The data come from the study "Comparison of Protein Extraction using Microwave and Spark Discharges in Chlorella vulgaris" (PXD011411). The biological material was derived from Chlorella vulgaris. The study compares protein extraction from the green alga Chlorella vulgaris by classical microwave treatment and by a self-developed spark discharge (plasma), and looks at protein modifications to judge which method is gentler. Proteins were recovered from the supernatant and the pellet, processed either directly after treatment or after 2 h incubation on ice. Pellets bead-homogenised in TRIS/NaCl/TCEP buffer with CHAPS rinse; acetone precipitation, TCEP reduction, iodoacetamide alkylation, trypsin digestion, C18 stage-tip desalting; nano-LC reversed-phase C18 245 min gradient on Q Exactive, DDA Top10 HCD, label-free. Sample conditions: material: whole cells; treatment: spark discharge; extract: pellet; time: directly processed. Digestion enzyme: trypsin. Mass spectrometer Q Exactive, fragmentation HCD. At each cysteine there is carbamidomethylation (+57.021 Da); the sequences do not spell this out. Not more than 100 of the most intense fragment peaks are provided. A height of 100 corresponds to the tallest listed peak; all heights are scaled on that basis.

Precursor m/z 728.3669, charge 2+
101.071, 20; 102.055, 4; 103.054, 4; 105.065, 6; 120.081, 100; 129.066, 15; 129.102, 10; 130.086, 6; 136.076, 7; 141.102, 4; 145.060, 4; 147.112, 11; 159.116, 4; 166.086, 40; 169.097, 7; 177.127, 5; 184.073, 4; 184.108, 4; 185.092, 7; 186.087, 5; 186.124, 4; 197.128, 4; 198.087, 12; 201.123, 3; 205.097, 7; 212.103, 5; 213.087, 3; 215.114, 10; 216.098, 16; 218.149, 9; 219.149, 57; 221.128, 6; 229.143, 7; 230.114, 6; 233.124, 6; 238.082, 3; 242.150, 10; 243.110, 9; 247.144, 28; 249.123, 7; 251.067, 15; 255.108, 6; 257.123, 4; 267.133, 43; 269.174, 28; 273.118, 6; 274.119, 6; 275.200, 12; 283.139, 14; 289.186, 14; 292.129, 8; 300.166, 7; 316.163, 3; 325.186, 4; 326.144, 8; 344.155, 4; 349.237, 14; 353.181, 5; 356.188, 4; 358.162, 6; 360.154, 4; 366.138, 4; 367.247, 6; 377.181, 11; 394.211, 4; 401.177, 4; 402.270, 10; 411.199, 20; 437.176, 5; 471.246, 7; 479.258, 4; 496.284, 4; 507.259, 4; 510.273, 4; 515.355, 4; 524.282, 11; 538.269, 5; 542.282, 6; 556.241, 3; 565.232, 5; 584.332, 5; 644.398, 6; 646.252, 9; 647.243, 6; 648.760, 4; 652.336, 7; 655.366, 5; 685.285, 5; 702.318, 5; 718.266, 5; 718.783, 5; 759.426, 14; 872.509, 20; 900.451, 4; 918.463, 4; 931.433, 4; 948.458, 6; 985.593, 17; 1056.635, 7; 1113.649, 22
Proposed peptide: FVFGSPANQLQTF
How sure: confident
Mass error: -0.1 ppm | Matched intensity: 42% | Bond coverage: 6 of 12 | From protein: Cupin type-1 domain-containing protein (D9Q98_003829, A0A9D4TQW4) | Location: 42-54 | Neutral mass: 1454.719 Da | Order taken from the database: F1-V2, G4-S5, P6-Q9, L10-Q11
Matched peaks: 101.071 -> imm. Q, 120.081 -> imm. F, 166.086 -> y1, 219.149 -> a2, 247.144 -> b2, 249.123 -> y2-18, 267.133 -> y2, 274.119 -> internal-FGS-18, 283.139 -> internal-PAN, 292.129 -> internal-FGS, 377.181 -> y3-18, 394.211 -> b3, 411.199 -> internal-PANQ, 510.273 -> a5, 524.282 -> internal-PANQL, 538.269 -> b5, 652.336 -> internal-PANQLQ, 900.451 -> y8-18, 918.463 -> y8, 931.433 -> b9-17, 948.458 -> b9